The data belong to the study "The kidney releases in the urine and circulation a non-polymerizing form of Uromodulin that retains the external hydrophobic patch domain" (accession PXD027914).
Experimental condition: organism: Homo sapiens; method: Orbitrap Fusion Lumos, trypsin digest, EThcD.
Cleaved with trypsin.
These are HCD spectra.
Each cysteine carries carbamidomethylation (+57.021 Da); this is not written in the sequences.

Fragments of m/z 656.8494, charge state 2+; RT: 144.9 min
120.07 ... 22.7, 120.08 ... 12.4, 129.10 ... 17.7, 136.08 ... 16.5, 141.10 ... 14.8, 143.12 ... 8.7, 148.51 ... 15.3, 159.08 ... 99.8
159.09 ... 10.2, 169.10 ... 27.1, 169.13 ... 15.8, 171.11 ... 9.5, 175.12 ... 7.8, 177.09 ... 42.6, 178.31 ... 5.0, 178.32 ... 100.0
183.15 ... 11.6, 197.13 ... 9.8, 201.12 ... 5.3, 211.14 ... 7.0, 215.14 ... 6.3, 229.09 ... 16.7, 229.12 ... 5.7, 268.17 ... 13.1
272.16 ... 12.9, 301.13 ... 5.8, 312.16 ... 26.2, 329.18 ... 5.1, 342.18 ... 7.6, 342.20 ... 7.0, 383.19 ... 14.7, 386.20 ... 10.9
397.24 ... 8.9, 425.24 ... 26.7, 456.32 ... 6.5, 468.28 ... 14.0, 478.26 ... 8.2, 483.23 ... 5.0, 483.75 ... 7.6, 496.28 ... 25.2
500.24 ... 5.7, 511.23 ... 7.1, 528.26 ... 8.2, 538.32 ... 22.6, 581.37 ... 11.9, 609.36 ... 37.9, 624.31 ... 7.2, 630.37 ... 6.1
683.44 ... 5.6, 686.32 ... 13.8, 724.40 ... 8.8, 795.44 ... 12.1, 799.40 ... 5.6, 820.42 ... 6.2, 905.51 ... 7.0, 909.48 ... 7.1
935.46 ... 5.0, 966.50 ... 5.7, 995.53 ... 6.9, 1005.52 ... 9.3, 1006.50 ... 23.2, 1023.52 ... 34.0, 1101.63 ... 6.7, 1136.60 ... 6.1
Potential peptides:
1) APVDLLWNGGIGT - 99%
Molecular formula: C60H93N15O18
Monoisotopic mass: 1311.6823 Da
Error: +1.5 ppm
Bond coverage: 11 of 12
Precursor neutral mass: 1311.684 Da
Peak labels: 120.07 -> y1+ | 177.09 -> y2+ | 169.10 -> b2+ | 268.17 -> b3+ | 383.19 -> b4+ | 496.28 -> b5+ | 609.36 -> b6+ | 795.44 -> b7+ | 909.48 -> b8+ | 966.50 -> b9+ | 1023.52 -> b10+ | 1136.60 -> b11+ | 159.08 -> y2-H2O+ | 272.16 -> y3-H2O+ | 329.18 -> y4-H2O+ | 386.20 -> y5-H2O+ | 500.24 -> y6-H2O+ | 686.32 -> y7-H2O+ | 799.40 -> y8-H2O+ | 478.26 -> b5-H2O+ | 1005.52 -> b10-H2O+ | 1006.50 -> b10-NH3+ | 141.10 -> a2+ | 468.28 -> a5+ | 581.37 -> a6+ | 995.53 -> a10+ | 143.12 -> internal GI-CO | 169.13 -> internal PV-CO | 171.11 -> internal GI | 197.13 -> internal PV | 201.12 -> internal DL-CO | 229.09 -> internal NGG | 229.12 -> internal DL | 301.13 -> internal WN | 312.16 -> internal PVD | 342.18 -> internal NGGI | 342.20 -> internal DLL | 425.24 -> internal PVDL | 538.32 -> internal PVDLL | 724.40 -> internal PVDLLW | 159.09 -> Imm-W